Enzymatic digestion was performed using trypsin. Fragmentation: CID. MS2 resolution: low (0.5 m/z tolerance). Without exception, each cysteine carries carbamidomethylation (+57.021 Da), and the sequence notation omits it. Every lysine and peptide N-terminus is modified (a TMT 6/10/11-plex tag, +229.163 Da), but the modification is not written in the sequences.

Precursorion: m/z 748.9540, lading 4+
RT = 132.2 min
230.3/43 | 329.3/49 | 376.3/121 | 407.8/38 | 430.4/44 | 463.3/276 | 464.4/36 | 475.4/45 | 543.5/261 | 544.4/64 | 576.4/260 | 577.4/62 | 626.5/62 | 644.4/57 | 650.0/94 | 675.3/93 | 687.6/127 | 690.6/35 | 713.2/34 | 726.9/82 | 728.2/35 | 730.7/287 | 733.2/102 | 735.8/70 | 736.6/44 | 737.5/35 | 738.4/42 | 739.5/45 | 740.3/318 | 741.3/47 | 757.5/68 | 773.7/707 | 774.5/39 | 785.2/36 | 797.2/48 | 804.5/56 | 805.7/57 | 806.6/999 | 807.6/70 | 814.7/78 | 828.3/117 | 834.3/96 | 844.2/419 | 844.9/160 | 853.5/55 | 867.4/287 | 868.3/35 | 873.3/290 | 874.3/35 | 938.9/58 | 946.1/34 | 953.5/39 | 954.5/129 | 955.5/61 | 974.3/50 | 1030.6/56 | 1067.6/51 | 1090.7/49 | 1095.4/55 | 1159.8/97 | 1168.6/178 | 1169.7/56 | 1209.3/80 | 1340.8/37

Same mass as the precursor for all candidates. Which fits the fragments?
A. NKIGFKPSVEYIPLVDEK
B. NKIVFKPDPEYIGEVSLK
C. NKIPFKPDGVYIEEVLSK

Answer: C
How many b and y ions does each candidate match? 6 for A, 18 for B and 22 for C.

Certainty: 99%
Matched peaks: 376.3 y1, 463.3 y2, 576.4 y3, 675.3 y4, 804.5 y5, 407.8 b3++, 974.3 b11++, 650.0 b11+++, 687.6 b12+++, 1095.4 b13++, 730.7 b13+++, 1159.8 b14++, 773.7 b14+++, 1209.3 b15++, 806.6 b15+++, 844.2 b16+++, 873.3 b17+++, 464.4 y2 M+1, 577.4 y3 M+1